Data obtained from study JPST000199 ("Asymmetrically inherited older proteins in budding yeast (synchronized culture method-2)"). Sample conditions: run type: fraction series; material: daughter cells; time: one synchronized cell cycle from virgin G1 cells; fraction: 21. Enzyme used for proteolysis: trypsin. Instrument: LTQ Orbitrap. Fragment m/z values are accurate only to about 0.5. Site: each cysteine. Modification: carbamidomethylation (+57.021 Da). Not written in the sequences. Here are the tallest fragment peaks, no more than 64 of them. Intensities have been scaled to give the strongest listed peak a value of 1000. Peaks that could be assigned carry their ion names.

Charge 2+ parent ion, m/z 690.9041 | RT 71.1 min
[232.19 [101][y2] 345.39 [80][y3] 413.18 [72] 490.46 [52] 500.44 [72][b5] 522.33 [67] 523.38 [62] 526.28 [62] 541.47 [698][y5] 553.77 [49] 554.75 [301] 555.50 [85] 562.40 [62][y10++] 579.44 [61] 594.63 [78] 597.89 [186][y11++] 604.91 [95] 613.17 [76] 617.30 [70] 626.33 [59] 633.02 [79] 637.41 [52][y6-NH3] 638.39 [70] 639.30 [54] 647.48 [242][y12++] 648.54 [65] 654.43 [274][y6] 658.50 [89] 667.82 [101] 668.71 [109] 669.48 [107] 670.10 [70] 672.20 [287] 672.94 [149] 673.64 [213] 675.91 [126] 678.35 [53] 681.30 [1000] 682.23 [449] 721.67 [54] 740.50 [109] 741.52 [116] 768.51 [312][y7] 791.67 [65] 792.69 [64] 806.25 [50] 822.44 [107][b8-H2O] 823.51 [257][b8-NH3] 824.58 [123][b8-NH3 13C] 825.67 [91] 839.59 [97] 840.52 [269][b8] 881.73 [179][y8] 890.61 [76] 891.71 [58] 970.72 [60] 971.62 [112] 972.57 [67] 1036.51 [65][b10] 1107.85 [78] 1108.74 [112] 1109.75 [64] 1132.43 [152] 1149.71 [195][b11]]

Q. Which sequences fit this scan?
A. {"SVANQLNLPVLGR": 0.99}